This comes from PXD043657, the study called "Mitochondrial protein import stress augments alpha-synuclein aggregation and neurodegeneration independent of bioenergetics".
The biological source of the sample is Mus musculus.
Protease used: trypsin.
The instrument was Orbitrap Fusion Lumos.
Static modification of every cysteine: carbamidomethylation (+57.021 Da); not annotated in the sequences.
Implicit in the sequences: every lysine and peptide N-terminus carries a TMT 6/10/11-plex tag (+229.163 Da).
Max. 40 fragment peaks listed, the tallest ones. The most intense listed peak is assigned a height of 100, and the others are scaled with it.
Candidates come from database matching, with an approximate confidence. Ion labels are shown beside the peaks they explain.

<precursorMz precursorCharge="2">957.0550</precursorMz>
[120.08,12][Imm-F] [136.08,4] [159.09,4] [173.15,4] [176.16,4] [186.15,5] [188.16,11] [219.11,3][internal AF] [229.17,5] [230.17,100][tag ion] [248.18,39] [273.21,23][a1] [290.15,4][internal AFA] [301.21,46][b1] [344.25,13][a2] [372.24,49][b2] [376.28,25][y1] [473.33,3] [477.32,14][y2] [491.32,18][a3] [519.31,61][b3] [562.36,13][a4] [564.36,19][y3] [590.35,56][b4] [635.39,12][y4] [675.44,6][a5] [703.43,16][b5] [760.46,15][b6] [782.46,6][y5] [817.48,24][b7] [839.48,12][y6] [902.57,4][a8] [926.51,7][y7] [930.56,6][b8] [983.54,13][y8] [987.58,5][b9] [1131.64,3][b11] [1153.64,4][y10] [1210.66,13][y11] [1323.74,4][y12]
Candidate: AAFALGGLGSGFASTK, probability 99%
Formula: C82[13C]8H143N19[15N]2O24
Theoretical neutral mass: 1912.0824 Da
Matched intensity: 88%
Bond coverage: 15 of 15
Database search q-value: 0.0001
Protein: Multifunctional protein CAD (Cad, B2RQC6)
Organism: Mus musculus
Observed mass: 1912.095 Da